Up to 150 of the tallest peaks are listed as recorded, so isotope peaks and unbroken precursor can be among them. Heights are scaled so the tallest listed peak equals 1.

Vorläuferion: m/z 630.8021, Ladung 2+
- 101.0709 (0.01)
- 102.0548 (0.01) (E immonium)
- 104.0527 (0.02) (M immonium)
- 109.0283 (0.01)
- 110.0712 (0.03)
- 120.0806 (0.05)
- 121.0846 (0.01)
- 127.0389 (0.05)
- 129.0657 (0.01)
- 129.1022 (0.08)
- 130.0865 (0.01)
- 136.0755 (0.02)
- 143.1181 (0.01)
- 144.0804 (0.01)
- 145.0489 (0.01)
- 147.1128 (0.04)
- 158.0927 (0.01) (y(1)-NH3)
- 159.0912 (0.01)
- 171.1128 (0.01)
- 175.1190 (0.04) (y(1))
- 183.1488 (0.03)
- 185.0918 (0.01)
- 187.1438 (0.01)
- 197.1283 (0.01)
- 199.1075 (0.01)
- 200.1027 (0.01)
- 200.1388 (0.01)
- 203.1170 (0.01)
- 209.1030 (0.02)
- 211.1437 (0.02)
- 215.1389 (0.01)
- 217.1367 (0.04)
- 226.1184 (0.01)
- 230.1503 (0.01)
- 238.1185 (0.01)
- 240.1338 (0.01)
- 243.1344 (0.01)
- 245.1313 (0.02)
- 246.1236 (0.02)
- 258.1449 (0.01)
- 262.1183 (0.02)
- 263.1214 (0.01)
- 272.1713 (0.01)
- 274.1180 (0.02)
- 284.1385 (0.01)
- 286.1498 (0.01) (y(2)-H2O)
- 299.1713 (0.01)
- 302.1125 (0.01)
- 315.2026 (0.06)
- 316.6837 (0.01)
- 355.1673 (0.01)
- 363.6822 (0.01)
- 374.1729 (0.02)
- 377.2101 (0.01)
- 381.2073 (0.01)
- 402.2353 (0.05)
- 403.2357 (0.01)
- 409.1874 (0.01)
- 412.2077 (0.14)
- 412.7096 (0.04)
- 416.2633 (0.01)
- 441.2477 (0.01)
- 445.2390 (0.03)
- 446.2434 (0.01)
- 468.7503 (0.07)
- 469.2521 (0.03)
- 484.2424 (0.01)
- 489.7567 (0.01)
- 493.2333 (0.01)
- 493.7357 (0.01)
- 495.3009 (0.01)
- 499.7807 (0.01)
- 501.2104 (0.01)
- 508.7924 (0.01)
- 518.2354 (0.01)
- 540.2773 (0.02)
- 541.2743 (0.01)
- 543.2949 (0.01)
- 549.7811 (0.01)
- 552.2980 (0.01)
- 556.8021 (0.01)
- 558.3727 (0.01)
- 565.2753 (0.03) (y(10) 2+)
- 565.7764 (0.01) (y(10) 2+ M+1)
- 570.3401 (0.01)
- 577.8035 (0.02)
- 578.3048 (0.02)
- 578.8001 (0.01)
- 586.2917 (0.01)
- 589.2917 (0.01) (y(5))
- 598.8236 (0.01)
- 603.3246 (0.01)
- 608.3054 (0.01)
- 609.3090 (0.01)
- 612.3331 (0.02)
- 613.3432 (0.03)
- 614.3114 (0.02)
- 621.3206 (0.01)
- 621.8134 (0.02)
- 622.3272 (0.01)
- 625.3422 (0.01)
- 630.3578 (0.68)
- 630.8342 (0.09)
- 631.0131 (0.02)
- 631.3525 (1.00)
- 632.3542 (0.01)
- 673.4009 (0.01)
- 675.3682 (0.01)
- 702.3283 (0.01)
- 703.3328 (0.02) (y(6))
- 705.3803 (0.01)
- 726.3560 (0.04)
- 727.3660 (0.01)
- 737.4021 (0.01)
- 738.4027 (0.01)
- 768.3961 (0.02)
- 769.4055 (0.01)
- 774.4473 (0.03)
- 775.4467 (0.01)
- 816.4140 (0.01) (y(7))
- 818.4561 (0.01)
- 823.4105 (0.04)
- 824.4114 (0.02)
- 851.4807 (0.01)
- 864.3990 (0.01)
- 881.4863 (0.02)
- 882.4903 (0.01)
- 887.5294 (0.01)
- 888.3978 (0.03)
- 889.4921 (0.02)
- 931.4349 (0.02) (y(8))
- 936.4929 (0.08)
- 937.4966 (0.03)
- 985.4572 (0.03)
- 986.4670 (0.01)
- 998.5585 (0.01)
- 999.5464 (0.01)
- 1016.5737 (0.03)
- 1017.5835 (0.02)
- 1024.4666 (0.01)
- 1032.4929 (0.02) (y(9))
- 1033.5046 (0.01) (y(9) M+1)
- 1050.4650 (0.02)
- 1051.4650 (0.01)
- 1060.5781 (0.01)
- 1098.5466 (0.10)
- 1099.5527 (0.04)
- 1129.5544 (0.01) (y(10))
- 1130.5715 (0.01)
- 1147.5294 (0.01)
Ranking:
  MPTDLNGDLER: fairly confident
Mods: none; Molecular formula: C51H85N15O20S; Cleavages seen: 7 of 10; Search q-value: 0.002; Neutral mass: 1259.590 Da; Order not shown by the fragments: G7-E10

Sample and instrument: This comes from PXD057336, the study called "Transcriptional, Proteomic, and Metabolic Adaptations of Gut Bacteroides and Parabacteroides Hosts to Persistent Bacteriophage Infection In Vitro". The study asks how gut Bacteroides and Parabacteroides hosts adapt to persistent phage infection (crAss-like and other phages), allowing phage and host to coexist. Four phage-host pairs were serially co-cultured with phage, or without phage as controls, for 5 days in FAB medium, with 4 biological replicates each. Cell pellets and culture supernatants were collected at mid-log phase on day 5 for proteomics. The protein sample was treated with trypsin for digestion. Recorded with HCD fragmentation (instrument: Orbitrap Exploris 480).